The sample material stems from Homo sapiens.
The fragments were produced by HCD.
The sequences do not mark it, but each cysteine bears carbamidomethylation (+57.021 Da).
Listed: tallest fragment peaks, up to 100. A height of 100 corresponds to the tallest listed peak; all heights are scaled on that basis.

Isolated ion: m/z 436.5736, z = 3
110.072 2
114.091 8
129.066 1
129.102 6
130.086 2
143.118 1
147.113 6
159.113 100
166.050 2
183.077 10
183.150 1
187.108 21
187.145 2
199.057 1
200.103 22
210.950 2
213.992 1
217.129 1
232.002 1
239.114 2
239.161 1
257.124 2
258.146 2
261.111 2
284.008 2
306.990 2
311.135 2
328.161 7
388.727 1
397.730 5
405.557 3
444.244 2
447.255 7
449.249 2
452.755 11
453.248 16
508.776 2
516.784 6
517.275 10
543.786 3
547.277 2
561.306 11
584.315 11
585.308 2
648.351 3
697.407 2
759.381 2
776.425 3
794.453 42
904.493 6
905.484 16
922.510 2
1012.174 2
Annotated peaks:
* 147.11 = y1
* 447.26 = y4
* 584.32 = y5
* 794.45 = y7
* 397.73 = y7^2+
* 922.51 = y8
* 561.31 = y10^2+
* 187.11 = b2
* 258.15 = b3
* 517.28 = b10^2+
* 129.10 = y1-H2O
* 130.09 = y1-NH3
* 388.73 = y7-H2O^2+
* 904.49 = y8-H2O
* 905.48 = y8-NH3
* 452.76 = y8-H2O^2+
* 453.25 = y8-NH3^2+
* 516.78 = y9-H2O^2+
* 159.11 = a2
* 200.10 = internal AQ
* 239.11 = internal HT
* 257.12 = internal QQ
* 328.16 = internal AQQ
* 449.25 = internal PLHT
* 110.07 = H immonium
ID: SVAQQPLHTAQK
ID confidence: secure
PTMs: none
Calculated monoisotopic mass: 1306.6993 Da
Matched intensity: 83%
Protein's organism: Homo sapiens
Precursor neutral mass: 1306.699 Da
Order not fixed by the main ion series: S1-V2, P6-L7, T9-A10